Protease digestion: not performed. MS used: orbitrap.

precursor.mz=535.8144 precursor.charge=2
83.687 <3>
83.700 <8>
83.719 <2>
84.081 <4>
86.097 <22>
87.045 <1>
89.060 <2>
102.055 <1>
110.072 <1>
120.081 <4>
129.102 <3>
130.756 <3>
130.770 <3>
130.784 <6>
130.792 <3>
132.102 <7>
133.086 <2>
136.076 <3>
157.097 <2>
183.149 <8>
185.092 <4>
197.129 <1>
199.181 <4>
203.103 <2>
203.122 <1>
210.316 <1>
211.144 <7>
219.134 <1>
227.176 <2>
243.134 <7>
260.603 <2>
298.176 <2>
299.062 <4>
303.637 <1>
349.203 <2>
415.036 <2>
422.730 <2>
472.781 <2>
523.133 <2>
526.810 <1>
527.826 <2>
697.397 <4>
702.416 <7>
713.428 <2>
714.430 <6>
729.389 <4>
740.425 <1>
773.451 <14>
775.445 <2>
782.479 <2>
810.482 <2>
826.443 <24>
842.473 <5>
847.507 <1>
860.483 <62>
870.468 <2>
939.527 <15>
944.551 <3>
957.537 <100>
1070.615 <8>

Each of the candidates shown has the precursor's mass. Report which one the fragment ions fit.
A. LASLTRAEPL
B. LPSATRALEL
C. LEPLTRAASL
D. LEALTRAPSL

Final answer: B, LPSATRALEL. The counts of b and y ions that match are 5 for A, 11 for B, 5 for C and 5 for D.

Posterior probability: 99%
Explained peaks: 132.102 y1+ | 702.416 y6+ | 773.451 y7+ | 860.483 y8+ | 957.537 y9+ | 211.144 b2+ | 298.176 b3+ | 697.397 b7+ | 349.203 b7++ | 810.482 b8+ | 939.527 b9+ | 243.134 y2-H2O+ | 842.473 y8-H2O+ | 183.149 a2+ | 526.810 precursor-H2O++ | 1070.615 precursor+ | 157.097 PS-CO internal | 185.092 PS internal | 86.097 immonium L/I | 102.055 immonium E